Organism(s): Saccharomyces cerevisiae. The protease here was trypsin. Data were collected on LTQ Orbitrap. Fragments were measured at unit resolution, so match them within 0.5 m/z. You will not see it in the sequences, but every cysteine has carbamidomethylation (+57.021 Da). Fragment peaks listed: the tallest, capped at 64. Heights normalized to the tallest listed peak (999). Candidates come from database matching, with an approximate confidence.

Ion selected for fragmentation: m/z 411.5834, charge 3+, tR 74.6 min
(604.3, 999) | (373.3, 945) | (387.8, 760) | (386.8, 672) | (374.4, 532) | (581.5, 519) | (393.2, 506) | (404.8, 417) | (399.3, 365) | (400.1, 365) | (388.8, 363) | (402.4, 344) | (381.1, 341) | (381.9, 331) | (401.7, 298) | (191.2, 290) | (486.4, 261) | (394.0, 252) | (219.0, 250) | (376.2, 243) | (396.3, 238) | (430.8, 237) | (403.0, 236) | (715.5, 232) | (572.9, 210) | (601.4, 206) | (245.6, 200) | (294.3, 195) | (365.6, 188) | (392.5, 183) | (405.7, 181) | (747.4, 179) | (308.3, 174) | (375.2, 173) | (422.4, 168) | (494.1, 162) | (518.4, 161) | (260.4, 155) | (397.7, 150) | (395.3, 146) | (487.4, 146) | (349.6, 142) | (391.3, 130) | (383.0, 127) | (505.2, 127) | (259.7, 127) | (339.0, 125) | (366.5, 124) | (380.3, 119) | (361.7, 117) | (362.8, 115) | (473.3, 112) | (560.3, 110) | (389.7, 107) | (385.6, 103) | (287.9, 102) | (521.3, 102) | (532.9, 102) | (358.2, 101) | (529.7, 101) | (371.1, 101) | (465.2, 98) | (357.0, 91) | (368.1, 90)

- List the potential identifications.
  APHVLNDLLLK [0.99]

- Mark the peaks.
  259.7 → b5++
358.2 → y6++
373.3 → y3
430.8 → b8++
486.4 → y4
518.4 → b5
532.9 → y9++
581.5 → y10++
601.4 → y5
715.5 → y6
747.4 → b7

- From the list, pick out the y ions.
  y3, y4, y5, y6, y9 and y10.